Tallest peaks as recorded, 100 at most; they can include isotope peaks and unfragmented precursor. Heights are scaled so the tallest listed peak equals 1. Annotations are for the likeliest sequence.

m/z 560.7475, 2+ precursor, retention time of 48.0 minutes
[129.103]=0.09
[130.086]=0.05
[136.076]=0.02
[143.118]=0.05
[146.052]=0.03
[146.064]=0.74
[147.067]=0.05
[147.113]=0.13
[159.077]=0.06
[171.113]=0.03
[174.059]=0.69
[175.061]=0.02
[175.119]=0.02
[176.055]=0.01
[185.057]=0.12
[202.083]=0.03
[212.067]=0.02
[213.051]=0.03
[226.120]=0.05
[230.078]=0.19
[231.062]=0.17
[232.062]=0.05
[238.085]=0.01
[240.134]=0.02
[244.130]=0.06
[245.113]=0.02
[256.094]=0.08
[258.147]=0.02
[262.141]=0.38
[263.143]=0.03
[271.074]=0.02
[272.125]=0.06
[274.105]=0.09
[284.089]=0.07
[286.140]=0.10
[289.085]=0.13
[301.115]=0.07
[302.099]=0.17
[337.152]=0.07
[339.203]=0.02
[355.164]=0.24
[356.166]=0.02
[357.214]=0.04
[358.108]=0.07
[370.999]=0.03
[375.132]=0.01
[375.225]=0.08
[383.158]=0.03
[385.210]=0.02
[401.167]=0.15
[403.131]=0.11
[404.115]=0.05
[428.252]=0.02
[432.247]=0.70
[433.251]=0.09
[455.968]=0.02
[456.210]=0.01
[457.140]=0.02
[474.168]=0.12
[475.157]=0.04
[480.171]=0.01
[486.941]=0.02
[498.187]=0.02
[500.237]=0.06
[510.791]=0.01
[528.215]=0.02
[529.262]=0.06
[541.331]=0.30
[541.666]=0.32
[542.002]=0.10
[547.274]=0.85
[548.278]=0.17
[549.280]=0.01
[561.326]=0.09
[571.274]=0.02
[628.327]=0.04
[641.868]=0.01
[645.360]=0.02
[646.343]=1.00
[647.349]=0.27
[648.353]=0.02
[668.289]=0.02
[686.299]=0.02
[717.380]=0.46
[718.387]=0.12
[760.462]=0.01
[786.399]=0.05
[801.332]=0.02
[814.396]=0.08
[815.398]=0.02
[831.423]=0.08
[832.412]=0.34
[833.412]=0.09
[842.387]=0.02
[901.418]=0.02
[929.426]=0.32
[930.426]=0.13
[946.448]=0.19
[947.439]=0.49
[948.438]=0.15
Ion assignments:
mz,ion
129.10,y1-H2O
130.09,y1-NH3
143.12,AV-CO internal
147.11,y1
171.11,AV internal
202.08,DN-CO internal
230.08,DN internal
244.13,y2-H2O
245.11,y2-NH3
262.14,y2
263.14,y2 isotope
272.13,VDG internal
286.14,AVD internal
301.12,DNA internal
357.21,y3-H2O
375.23,y3
385.21,VDGL internal
401.17,DGLD internal
432.25,y4
433.25,y4 isotope
475.16,b4
529.26,y5-H2O
547.27,y5
548.28,y5 isotope
549.28,y5 2nd isotope
628.33,y6-H2O
646.34,y6
647.35,y6 isotope
648.35,y6 2nd isotope
717.38,y7
718.39,y7 isotope
814.40,y8-NH3
815.40,y8-NH3 isotope
831.42,y8
929.43,y9-NH3
930.43,y9-NH3 isotope
946.45,y9
Candidates, best first: {"(carb)-MDNAVDGLDK": "90%"}
Mods: carbamylation on the N-terminus; Calculated mass: 1119.4866 Da; Precursor error: -5.5 ppm; Intensity explained: 52%; Bonds covered: 9 of 9; Protein: Phosphatase and actin regulator 2 (PHACTR2, O75167); Position in protein: 1-10; Species: Homo sapiens; Neutral mass: 1119.480 Da; Order taken from the database: none

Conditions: Taxonomy: Homo sapiens. For digestion, trypsin was used. These are HCD spectra.